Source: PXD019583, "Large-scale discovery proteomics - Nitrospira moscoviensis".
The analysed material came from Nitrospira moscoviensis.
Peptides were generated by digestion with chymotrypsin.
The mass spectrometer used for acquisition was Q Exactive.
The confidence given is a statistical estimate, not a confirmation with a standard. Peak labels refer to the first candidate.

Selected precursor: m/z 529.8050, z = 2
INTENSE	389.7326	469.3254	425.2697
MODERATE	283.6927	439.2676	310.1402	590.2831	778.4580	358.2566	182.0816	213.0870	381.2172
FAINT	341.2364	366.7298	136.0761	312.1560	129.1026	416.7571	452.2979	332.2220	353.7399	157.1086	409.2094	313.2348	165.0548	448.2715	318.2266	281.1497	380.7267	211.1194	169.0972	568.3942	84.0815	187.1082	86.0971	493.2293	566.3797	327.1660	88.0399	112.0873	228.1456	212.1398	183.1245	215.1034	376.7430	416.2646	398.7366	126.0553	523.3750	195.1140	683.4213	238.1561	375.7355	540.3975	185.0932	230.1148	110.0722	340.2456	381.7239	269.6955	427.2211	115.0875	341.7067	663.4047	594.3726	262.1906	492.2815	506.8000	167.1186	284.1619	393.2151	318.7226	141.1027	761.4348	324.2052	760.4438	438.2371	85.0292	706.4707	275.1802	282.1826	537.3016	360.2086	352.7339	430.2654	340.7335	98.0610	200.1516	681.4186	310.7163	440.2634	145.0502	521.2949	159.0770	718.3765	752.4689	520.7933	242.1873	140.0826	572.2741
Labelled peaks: [(182.08, "y1"), (281.15, "y2"), (493.23, "y4"), (590.28, "y5"), (718.38, "y6"), (228.15, "b2"), (469.33, "b4"), (566.38, "b5"), (283.69, "b5^2"), (332.22, "b6^2"), (778.46, "b7"), (389.73, "b7^2"), (439.27, "b8^2"), (572.27, "y5-18"), (211.12, "b2-17"), (324.21, "b3-17"), (452.30, "b4-17"), (275.18, "b5-17^2"), (760.44, "b7-18"), (761.43, "b7-17"), (380.73, "b7-18^2"), (381.22, "b7-17^2"), (430.27, "b8-18^2"), (200.15, "a2"), (313.23, "a3"), (520.79, "parent-18^2"), (521.29, "parent-17^2"), (167.12, "int(PP-28)"), (185.09, "int(PD-28)"), (187.11, "int(DV-28)"), (195.11, "int(PP)"), (213.09, "int(PD)"), (215.10, "int(DV)"), (242.19, "int(IK)"), (310.14, "int(PPD)"), (312.16, "int(PDV)"), (409.21, "int(PPDV)"), (438.24, "int(KPPD)"), (84.08, "imm(K-17)"), (86.10, "imm(L/I)"), (88.04, "imm(D)"), (112.09, "imm(R-17)"), (136.08, "imm(Y)")]
Best match: RAIKPPDVY 99%
Formula: C49H79N13O13 | Monoisotopic mass: 1057.5920 Da | Error: +3.2 ppm | Intensity explained: 63% | Bond coverage: 7 of 8 | Taxon: Nitrospira moscoviensis | Precursor neutral mass: 1057.595 Da | Stretches of unproven order: R1-A2